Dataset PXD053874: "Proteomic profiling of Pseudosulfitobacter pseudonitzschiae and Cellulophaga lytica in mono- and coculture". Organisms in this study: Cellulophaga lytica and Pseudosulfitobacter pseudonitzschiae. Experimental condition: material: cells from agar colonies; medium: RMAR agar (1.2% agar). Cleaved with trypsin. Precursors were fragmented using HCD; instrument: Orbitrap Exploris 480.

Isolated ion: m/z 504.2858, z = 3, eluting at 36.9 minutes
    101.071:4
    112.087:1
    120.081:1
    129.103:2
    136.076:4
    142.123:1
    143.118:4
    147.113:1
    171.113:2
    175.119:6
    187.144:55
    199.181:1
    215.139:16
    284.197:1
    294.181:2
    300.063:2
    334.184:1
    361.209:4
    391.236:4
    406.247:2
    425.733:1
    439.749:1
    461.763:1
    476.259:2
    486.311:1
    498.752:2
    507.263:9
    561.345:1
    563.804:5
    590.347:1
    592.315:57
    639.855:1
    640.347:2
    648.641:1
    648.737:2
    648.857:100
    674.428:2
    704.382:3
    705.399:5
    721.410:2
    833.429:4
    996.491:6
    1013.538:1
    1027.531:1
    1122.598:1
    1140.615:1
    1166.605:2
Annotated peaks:
175.12 y1 +R
721.41 y5
361.21 y5++
425.73 y6++ +E
507.26 y7++ +Y
563.80 y8++ +I
592.32 y9++ +G
648.86 y10++ +L
705.40 y11++ +L
215.14 b2 +TL
590.35 y4-NH3
704.38 y5-NH3
833.43 y6-NH3
996.49 y7-NH3
498.75 y7-NH3++
1166.61 y9-NH3
639.86 y10-H2O++
640.35 y10-NH3++
187.14 a2
143.12 internal-LG-CO
171.11 internal-LG
284.20 internal-LLG
112.09 Imm-R-NH3
136.08 Imm-Y
Best candidate: TLLGIYENLYRR
Match probability: 99%
Elemental formula: C69H111N19O19
Monoisotopic mass: 1509.8304 Da
Mass error: +3.4 ppm
Share of listed intensity explained: 89%
Protein match: RagB/SusD domain-containing protein (Celly_0666, F0RB99)
Position in protein: 51-62